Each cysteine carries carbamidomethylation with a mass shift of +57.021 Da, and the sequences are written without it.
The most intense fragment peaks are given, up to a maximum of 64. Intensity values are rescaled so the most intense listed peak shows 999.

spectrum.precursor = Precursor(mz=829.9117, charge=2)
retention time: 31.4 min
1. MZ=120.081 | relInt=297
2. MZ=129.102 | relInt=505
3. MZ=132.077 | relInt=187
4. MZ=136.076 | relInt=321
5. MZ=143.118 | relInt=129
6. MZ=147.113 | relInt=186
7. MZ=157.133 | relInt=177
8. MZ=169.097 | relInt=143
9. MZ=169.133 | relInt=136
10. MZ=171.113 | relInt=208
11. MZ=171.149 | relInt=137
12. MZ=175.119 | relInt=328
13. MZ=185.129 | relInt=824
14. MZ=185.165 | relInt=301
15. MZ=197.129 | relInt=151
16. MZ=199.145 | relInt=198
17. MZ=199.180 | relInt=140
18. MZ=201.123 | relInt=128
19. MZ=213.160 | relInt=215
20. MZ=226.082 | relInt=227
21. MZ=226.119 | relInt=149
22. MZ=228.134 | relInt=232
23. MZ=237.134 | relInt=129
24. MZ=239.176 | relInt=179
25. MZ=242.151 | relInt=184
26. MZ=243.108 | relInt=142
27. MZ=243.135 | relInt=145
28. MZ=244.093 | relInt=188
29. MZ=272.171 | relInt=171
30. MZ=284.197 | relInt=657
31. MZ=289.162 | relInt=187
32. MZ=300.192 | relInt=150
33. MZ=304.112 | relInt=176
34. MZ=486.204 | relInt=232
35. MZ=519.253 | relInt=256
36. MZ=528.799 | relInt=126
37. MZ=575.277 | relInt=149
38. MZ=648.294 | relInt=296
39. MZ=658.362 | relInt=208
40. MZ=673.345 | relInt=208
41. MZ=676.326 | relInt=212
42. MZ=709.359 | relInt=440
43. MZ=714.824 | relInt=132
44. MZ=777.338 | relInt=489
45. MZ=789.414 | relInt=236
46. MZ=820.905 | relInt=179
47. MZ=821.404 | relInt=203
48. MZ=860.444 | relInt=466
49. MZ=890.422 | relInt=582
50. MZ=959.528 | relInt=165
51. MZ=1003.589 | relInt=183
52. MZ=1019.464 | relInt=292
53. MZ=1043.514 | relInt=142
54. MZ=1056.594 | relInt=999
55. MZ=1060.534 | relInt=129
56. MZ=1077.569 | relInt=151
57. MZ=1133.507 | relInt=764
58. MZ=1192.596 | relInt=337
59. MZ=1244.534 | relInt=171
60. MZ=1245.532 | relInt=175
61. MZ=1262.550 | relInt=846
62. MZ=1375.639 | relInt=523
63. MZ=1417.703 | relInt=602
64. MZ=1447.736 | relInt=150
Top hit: IAVLENELEETENR [99%]
PTMs: none | Intensity explained: 39% | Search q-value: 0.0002 | Protein match: Tropomyosin (pdam_00000811, A0A3M6TVE0) | Protein positions: 127-140 | Residues whose order the peaks leave open: I1-A2, T11-E12
Identified fragments:
mz,ion
157.13,a2
175.12,y1
185.13,b2
284.20,b3
289.16,y2
519.25,y4
648.29,y5
777.34,y6
820.91,p-H2O(2+)
821.40,p-NH3(2+)
890.42,y7
1019.46,y8
1133.51,y9
1244.53,y10-H2O
1245.53,y10-NH3
1262.55,y10
1375.64,y11

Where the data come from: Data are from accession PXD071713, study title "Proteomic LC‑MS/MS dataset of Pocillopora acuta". The sample analysed here came from Pocillopora acuta. Peptides were generated by digestion with trypsin. For these measurements the instrument was Q Exactive HF and fragmentation was done by HCD.